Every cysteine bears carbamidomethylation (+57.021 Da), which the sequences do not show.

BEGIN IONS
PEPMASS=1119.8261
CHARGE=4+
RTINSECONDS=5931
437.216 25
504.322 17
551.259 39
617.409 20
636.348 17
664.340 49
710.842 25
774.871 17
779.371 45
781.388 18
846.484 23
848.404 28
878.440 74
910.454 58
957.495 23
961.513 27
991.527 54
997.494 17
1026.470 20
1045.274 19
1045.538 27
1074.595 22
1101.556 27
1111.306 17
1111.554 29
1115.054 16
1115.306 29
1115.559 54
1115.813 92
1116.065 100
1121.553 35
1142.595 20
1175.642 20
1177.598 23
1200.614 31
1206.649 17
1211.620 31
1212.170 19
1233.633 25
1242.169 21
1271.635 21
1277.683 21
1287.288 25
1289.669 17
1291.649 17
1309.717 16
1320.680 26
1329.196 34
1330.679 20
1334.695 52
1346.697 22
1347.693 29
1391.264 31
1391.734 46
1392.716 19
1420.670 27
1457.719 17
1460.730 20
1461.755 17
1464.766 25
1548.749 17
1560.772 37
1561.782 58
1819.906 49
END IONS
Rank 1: LGEHNIDVLEGNEQFINAAKIITHPNFN(deam)GNTLDNDIMLIK
Assignment confidence: low, 60%
Close rivals: LGEHNIDVLEGNEQFINAAKIITHPN(deam)FNGNTLDNDIMLIK, very low, 20%; LGEHNIDVLEGNEQFINAAKIITHPNFNGN(deam)TLDNDIMLIK, very low, 15%
From protein: Trypsin (P00761); Species: Sus scrofa; Neutral mass: 4475.275 Da
Assigned peaks (top candidate): {"437.216": "b4", "504.322": "y4", "551.259": "b5", "617.409": "y5", "636.348": "y11-H2O^2", "664.340": "b6", "710.842": "b13^2", "774.871": "b14^2", "779.371": "b7", "846.484": "y7", "848.404": "b15^2", "878.440": "b8", "910.454": "y16^2", "961.513": "y8", "991.527": "b9", "997.494": "b18^2", "1074.595": "y9", "1115.306": "precursor-H2O^4", "1115.559": "precursor-NH3^4", "1115.813": "precursor-NH3^4 iso1", "1116.065": "precursor-NH3^4 iso2", "1142.595": "y20^2", "1175.642": "y10", "1177.598": "b11", "1206.649": "y21^2", "1233.633": "y22-NH3^2", "1242.169": "y22^2", "1271.635": "y34^3", "1277.683": "y23^2", "1287.288": "b35^3", "1289.669": "y11", "1291.649": "b12", "1320.680": "b24-NH3^2", "1329.196": "b24^2", "1334.695": "y24^2", "1346.697": "y12", "1347.693": "y12 iso1", "1391.264": "y25^2", "1420.670": "b13", "1461.755": "y13", "1464.766": "y26^2", "1548.749": "b14", "1819.906": "y16"}

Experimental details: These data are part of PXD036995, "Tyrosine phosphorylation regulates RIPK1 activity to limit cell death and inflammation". Sample from Homo sapiens. Sample details: strain: HEK293T; material: cells; genotype: overexpression of Flag-tagged human RIPK1; treatment: anti-Flag pull-down of Flag-RIPK1; extract: anti-Flag immunoprecipitate, in-gel tryptic digest. Proteins were cut into peptides with trypsin. Instrument: Orbitrap Fusion (fragmentation by HCD).